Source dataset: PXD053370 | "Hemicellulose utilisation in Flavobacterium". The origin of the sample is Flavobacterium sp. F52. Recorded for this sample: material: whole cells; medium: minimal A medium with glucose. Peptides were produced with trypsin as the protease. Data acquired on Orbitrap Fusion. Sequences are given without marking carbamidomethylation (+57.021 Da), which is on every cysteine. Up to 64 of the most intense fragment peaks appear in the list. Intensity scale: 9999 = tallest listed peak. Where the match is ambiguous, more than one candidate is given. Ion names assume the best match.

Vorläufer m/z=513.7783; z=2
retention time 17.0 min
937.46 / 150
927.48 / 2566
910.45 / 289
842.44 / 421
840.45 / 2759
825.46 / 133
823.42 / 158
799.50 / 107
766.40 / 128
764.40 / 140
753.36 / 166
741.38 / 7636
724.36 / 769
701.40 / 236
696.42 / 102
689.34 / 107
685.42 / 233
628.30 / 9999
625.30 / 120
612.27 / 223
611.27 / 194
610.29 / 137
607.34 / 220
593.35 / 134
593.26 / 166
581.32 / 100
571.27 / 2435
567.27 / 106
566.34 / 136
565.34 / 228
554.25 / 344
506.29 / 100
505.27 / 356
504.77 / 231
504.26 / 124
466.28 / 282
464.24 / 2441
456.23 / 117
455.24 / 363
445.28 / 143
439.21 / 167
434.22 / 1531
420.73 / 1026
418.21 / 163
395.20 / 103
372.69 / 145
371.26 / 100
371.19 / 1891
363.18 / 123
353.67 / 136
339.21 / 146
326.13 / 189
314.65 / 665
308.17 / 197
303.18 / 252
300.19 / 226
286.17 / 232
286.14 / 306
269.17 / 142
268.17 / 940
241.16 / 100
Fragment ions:
  628.30 y5
  741.38 y6
  840.45 y7
  927.48 y8
  464.24 y8++
  571.27 y4
  371.19 y6++
  434.22 y3
  420.73 y7++
  268.17 b3-H2O
  724.36 y6-NH3
  314.65 y5++
  455.24 y8-H2O++
  554.25 y4-NH3
  286.14 y4++
  910.45 y8-NH3
  303.18 y2
  286.17 b3
  504.77 prec-H2O++
  300.19 internal SVL
  308.17 internal LGH
  611.27 y5-NH3
  326.13 internal GHM
  439.21 internal LGHM
  418.21 b8-NH3++
  823.42 y7-NH3
Peptide candidates:
  VSVLGHMQR (high, 99%)
Mods: none
Calculated mass: 1025.5440 Da
Precursor error: -1.9 ppm
Intensity explained: 87%
Bond coverage: 7 of 8
Residues the ladder does not order: Q8-R9